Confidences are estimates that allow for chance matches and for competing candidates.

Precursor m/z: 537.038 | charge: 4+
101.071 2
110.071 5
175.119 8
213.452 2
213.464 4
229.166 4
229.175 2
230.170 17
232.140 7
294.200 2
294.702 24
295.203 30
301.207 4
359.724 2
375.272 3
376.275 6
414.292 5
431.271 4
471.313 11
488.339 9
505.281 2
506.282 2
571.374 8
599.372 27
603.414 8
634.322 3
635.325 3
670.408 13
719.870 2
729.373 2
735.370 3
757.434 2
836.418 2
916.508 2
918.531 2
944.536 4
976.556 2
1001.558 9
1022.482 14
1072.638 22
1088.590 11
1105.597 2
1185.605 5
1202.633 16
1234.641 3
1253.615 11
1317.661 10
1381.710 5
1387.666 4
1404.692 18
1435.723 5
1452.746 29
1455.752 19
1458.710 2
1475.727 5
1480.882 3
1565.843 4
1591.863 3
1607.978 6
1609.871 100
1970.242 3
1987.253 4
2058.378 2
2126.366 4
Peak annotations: 599.372 = b4 | 1404.692 = y11 | 230.170 = tag ion | 1202.633 = y9 | 670.408 = b5 | 471.313 = b3 | 1088.590 = y8 | 1317.661 = y10 | 1001.558 = y7 | 603.414 = y3 | 571.374 = a4 | 175.119 = y1 | 414.292 = b2 | 1185.605 = y9-NH3 | 1475.727 = y12 | 944.536 = y6 | 1387.666 = y11-NH3 | 301.207 = b1 | 101.071 = immonium Q | 359.724 = y4++ | 1458.710 = y12-NH3
Possible identities:
1. (tmt)-ALGQAASDNSGPEDAK(tmt)R | very strong
Modified residues: a TMT 6/10/11-plex tag on the N-terminus and a TMT 6/10/11-plex tag on K16 | Molecular formula: C83[13C]8H151N25[15N]2O32 | Cleavages seen: 14 of 16 | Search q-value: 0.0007 | Stretches of unproven order: P12-E13, A15-K16

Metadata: Sample origin: Homo sapiens. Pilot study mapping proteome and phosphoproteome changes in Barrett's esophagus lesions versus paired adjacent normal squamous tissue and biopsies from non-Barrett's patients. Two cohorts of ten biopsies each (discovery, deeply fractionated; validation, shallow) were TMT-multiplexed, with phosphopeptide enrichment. Recorded for this sample: material: esophageal biopsy; multiplexed: Barrett's esophagus, paired adjacent normal and non-Barrett's control biopsies. The protease here was trypsin. Acquisition was done on Q Exactive HF-X. These are deconvoluted peaks, so an ion of higher charge, the precursor included, can appear at its 1+ m/z.